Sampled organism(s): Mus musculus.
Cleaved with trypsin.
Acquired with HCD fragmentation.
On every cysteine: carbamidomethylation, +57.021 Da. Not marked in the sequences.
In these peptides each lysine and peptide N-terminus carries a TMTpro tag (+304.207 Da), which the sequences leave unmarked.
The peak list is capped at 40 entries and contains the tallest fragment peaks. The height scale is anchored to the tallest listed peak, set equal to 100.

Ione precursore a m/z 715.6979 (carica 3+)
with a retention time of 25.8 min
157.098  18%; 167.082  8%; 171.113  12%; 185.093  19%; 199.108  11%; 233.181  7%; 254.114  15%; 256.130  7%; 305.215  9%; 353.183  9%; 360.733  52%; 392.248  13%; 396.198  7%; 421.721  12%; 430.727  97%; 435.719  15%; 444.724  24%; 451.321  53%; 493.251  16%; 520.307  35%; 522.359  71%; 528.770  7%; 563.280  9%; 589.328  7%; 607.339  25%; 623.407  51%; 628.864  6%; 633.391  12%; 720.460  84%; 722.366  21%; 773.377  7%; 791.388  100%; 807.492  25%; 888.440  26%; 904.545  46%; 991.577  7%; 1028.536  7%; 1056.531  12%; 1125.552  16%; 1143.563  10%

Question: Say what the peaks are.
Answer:
451.321,y1
522.359,y2
623.407,y3
720.460,y4
360.733,y4++
807.492,y5
904.545,y6
991.577,y7
628.864,y10++
392.248,b1
520.307,b2
607.339,b3
722.366,b4
589.328,b3-H2O
791.388,b5-H3PO4
888.440,b6-H3PO4
1056.531,b8-H3PO4
1143.563,b9-H3PO4
157.098,int SP-CO
167.082,int SP-H2O
171.113,int PT-CO
185.093,int SP
199.108,int PT
256.130,int PAS
353.183,int PPAS
305.215,intact tag

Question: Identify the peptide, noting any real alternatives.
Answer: SQSDS[Phospho]PPASPSPTAK 0.99

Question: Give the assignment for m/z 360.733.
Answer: It is y4++ at m/z 360.733: the last 4 residues (PTAK), charge 2+.

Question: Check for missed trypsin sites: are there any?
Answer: It has none.

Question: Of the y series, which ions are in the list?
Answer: y1, y2, y3, y4, y5, y6, y7 and y10.

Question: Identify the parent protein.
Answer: Protein phosphatase 1, regulatory subunit 12B (Ppp1r12b, A0A571BGD8), residues 17 to 31.